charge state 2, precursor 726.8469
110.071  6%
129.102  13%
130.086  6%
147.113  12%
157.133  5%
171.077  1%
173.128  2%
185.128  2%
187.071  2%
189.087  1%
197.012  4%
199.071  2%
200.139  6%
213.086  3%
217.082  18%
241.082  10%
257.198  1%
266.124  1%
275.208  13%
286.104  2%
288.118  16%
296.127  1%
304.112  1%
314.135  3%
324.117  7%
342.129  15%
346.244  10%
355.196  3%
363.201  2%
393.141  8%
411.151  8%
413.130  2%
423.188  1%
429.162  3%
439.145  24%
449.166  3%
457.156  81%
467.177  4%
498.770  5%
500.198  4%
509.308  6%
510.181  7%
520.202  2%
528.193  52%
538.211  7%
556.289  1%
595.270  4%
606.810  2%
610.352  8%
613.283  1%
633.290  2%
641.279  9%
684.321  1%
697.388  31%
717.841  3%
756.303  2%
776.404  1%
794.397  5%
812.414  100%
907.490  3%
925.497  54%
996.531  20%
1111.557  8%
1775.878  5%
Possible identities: {"(pyro)-QETDAIDSTYAKK": "99%"}
Modified residues: cyclisation to pyroglutamate on the N-terminus
Precursor error: +0.9 ppm
Backbone bonds with an ion: 11 of 12
Source protein: Vacuolar ATP synthase subunit E (SMACR_05215, A0A8S8ZQT9)
Position in protein: 52-64
Organism: Sordaria macrospora
Fragment matches: 147.113 y1; 275.208 y2; 346.244 y3; 509.308 y4; 610.352 y5; 697.388 y6; 812.414 y7; 925.497 y8; 996.531 y9; 498.770 y9(2+); 1111.557 y10; 556.289 y10(2+); 606.810 y11(2+); 241.082 b2; 342.129 b3; 457.156 b4; 528.193 b5; 641.279 b6; 756.303 b7; 129.102 y1-H2O; 130.086 y1-NH3; 257.198 y2-H2O; 794.397 y7-H2O; 907.490 y8-H2O; 324.117 b3-H2O; 439.145 b4-H2O; 510.181 b5-H2O; 213.086 a2; 314.135 a3; 429.162 a4; 500.198 a5; 613.283 a6; 717.841 precursor-H2O(2+); 157.133 internal AI-CO; 171.077 internal ST-H2O; 185.128 internal AI; 187.071 internal DA; 189.087 internal ST; 199.071 internal TD-H2O; 200.139 internal AK; 217.082 internal TD; 286.104 internal DST-H2O; 288.118 internal TDA; 304.112 internal DST; 363.201 internal YAK; 423.188 internal STYA; 467.177 internal DSTY

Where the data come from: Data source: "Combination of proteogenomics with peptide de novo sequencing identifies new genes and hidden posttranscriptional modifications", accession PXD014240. organism=Sordaria macrospora. The sample: strain: R19027 (wild type); genotype: wild type; genome: PRJNA391581; material: mycelium; time: 7 days; medium: BMM liquid medium; method: trypsin digestion, pH 8. The sample was digested using trypsin.